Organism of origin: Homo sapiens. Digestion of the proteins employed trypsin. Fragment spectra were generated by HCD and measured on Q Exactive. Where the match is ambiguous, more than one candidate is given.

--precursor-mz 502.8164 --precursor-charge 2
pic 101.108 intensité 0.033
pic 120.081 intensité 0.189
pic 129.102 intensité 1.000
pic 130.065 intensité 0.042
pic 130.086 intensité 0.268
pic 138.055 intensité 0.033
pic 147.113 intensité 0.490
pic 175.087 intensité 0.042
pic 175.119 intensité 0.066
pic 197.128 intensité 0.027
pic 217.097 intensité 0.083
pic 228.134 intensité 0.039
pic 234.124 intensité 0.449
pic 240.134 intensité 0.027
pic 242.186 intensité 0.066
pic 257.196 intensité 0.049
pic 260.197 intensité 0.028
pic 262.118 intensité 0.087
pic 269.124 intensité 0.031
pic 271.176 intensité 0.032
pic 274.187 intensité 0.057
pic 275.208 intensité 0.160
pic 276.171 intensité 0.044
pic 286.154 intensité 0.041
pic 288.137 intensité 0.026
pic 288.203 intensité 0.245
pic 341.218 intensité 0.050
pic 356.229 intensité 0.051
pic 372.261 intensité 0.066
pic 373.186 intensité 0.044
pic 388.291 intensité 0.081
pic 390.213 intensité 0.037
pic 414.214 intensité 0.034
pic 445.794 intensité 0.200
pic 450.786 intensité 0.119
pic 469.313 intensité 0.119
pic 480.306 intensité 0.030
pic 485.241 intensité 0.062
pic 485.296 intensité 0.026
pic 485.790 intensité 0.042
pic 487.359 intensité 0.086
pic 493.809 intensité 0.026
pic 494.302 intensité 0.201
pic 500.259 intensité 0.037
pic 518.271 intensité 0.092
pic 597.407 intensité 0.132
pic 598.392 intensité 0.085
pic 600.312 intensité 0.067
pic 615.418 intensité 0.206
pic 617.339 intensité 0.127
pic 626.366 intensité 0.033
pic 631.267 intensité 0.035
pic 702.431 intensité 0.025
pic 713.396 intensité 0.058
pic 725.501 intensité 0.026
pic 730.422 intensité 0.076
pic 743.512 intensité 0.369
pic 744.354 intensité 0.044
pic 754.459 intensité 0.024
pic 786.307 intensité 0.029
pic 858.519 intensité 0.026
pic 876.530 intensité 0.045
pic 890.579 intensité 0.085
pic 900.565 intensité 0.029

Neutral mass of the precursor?
A neutral mass of 1003.618 Da follows from (m/z − 1.00728) × 2.

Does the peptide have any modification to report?
The answer is no.

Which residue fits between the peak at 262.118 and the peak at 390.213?
A difference of 128.095 is observed; it matches lysine (K), residue mass 128.095.

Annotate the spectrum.
m/z 147.113: y1 +K
m/z 275.208: y2 +K
m/z 388.291: y3 +L
m/z 487.359: y4 +V
m/z 615.418: y5 +Q
m/z 743.512: y6 +K
m/z 372.261: y6++
m/z 890.579: y7 +F
m/z 445.794: y7++
m/z 262.118: b2 +NF
m/z 390.213: b3 +K
m/z 518.271: b4 +Q
m/z 617.339: b5 +V
m/z 730.422: b6 +L
m/z 858.519: b7 +K
m/z 129.102: y1-H2O
m/z 130.086: y1-NH3
m/z 257.196: y2-H2O
m/z 598.392: y5-NH3
m/z 373.186: b3-NH3
m/z 500.259: b4-H2O
m/z 600.312: b5-NH3
m/z 713.396: b6-NH3
m/z 234.124: a2
m/z 702.431: a6
m/z 493.809: parent-H2O++
m/z 494.302: parent-NH3++
m/z 228.134: QV internal
m/z 242.186: LK internal
m/z 276.171: FK internal
m/z 341.218: QVL internal
m/z 356.229: KQV internal
m/z 469.313: KQVL internal
m/z 101.108: imm(K)
m/z 120.081: imm(F)

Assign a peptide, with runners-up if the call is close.
NFKQVLKK (confidence 99%)

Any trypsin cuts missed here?
The peptide has 2, after K3 and K7.

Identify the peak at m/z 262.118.
What appears at m/z 262.118 is b2, namely the first 2 residues (NF), charge 1+.

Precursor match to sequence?
Taking 502.8162 as the calculated m/z, the error equals +0.4 ppm.